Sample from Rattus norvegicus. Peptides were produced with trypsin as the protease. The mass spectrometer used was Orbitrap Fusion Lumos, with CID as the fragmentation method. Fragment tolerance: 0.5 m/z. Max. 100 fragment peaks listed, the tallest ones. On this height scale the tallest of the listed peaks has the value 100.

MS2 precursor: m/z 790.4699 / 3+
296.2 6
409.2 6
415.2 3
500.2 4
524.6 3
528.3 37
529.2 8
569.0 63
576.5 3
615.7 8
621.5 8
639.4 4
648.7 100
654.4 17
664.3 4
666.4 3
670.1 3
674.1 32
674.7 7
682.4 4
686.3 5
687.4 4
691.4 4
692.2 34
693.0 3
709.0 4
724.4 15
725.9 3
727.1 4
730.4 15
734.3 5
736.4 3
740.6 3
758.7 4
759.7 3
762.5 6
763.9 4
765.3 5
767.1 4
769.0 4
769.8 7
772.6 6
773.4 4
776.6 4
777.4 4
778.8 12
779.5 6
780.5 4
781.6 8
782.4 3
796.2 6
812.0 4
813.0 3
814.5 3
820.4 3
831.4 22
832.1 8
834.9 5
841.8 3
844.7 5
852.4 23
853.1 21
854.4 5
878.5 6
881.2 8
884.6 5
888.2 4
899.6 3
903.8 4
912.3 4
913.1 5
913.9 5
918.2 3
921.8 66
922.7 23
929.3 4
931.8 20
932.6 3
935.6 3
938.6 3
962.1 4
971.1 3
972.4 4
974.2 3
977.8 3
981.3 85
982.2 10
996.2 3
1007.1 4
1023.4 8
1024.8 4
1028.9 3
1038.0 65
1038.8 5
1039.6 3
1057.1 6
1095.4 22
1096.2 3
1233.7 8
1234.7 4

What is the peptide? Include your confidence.
[+229.1629]-QGIPGPK[+229.1629]PLPFLGTVLNY
Posterior probability: 0.99

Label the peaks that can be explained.
y2 = 296.2, y3 = 409.2, b2 = 415.2, b3 = 528.3, b3 13C = 529.2, b7++ = 569.0, a5 = 654.4, y6 = 666.4, b9++ = 674.1, b5 = 682.4, b12++ = 852.4, b13++ = 881.2, y15++ = 921.8, b14++ = 931.8, b15++ = 981.3, b16++ = 1038.0